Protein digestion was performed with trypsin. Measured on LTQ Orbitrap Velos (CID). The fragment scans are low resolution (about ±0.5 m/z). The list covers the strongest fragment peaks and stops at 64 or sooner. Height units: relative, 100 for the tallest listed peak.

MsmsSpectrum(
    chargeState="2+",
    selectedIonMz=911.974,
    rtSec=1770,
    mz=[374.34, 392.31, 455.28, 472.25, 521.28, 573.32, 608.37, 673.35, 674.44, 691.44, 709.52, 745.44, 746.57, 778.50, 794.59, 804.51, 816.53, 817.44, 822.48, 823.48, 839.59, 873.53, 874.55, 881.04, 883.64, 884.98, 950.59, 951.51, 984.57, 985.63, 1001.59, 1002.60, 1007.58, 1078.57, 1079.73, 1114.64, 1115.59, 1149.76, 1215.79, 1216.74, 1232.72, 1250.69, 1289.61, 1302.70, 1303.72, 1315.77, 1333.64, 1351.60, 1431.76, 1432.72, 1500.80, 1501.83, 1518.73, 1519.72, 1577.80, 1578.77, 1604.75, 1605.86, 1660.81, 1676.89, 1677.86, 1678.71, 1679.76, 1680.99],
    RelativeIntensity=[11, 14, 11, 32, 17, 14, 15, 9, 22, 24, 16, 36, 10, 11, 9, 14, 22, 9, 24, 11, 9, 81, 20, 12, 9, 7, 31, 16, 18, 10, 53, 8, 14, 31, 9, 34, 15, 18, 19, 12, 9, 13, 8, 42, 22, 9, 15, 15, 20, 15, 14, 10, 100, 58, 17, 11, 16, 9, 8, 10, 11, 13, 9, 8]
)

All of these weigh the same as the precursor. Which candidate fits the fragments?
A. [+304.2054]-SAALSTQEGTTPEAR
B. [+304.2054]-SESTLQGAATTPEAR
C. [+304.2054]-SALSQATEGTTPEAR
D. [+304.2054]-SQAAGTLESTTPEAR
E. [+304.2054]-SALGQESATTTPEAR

B, i.e. [+304.2054]-SESTLQGAATTPEAR.

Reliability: 0.99
Matched peaks: 392.31 [b1], 455.28 [y4-NH3], 472.25 [y4], 521.28 [b2], 573.32 [y5], 608.37 [b3], 674.44 [y6], 691.44 [b4-H2O], 709.52 [b4], 745.44 [y7], 746.57 [y7 isotope], 794.59 [a5], 804.51 [b5-H2O], 816.53 [y8], 817.44 [y8 isotope], 822.48 [b5], 823.48 [b5 isotope], 873.53 [y9], 874.55 [y9 isotope], 950.59 [b6], 951.51 [b6 isotope], 984.57 [y10-NH3], 985.63 [y10-NH3 isotope], 1001.59 [y10], 1002.60 [y10 isotope], 1007.58 [b7], 1078.57 [b8], 1079.73 [b8 isotope], 1114.64 [y11], 1115.59 [y11 isotope], 1149.76 [b9], 1215.79 [y12], 1216.74 [y12 isotope], 1232.72 [b10-H2O], 1250.69 [b10], 1302.70 [y13], 1303.72 [y13 isotope], 1431.76 [y14], 1432.72 [y14 isotope], 1577.80 [b13], 1578.77 [b13 isotope]